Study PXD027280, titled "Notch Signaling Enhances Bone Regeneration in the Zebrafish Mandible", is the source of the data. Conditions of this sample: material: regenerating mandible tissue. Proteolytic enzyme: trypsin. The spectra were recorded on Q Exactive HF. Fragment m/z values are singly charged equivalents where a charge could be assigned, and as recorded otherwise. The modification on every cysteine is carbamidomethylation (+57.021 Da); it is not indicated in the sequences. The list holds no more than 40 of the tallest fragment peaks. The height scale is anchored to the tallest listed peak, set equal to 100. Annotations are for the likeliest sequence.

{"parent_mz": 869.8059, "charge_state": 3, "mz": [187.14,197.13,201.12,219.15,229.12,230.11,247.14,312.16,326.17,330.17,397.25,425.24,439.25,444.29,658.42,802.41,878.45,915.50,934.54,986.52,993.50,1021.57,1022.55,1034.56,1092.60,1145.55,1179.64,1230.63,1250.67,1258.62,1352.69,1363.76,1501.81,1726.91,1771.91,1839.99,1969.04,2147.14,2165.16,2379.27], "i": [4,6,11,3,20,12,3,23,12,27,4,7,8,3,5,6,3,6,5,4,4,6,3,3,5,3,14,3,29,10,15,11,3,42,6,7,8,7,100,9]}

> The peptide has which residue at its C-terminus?
Arginine, i.e. R.

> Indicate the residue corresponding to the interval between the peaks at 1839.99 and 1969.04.
Spacing 129.05 -> glutamate (E), residue mass 129.04.

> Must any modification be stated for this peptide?
No, there is none to report.

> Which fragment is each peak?
PV internal = 197.13, a2 = 201.12, b2 = 229.12, ASA internal = 230.11, b3-H2O = 312.16, PVE internal = 326.17, b3 = 330.17, b4-H2O = 425.24, LPVE internal = 439.25, y4 = 444.29, y6 = 658.42, y8 = 934.54, y9 = 1021.57, y19²⁺ = 1034.56, y10 = 1092.60, y11 = 1179.64, y12 = 1250.67, y13 = 1363.76, y16 = 1726.91, y17 = 1839.99, y18 = 1969.04, y20-H2O = 2147.14, y20 = 2165.16, y22 = 2379.27

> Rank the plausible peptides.
  VETLPVELPEHIASASFETLAVVR (0.99)

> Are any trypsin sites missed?
None were missed.

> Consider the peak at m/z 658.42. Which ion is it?
The ion y6 gives the peak at m/z 658.42; it corresponds to the last 6 residues (TLAVVR), charge 1+.